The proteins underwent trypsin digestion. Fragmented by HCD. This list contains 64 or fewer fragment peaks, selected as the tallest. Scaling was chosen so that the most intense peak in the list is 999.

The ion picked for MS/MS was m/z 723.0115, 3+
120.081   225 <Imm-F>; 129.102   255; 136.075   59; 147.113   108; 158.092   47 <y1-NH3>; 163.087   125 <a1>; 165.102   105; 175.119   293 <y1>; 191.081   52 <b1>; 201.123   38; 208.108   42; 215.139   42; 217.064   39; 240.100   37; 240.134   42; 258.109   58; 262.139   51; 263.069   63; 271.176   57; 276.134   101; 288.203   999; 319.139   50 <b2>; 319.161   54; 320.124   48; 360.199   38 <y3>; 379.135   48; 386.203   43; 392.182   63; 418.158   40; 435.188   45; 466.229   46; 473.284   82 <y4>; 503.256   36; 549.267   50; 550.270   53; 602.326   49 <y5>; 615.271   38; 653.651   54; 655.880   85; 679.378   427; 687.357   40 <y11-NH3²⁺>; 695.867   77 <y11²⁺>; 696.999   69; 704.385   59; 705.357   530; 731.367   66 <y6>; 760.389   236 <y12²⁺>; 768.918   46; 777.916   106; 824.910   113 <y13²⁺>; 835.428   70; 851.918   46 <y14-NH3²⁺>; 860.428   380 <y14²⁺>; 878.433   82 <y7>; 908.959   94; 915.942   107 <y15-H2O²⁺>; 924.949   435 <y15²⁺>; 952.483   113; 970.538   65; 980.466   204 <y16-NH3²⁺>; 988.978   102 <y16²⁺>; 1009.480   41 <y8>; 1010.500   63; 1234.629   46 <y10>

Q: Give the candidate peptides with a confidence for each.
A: (+43.01)-FQEAEERPKMFEELGQR (secure)

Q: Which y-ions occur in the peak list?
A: y1, y3, y4, y5, y6, y7, y8, y10, y11, y12, y13, y14, y15 and y16.

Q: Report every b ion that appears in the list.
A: b1 and b2.

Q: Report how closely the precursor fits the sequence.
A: The error is -1.7 ppm relative to the theoretical m/z of 723.0127.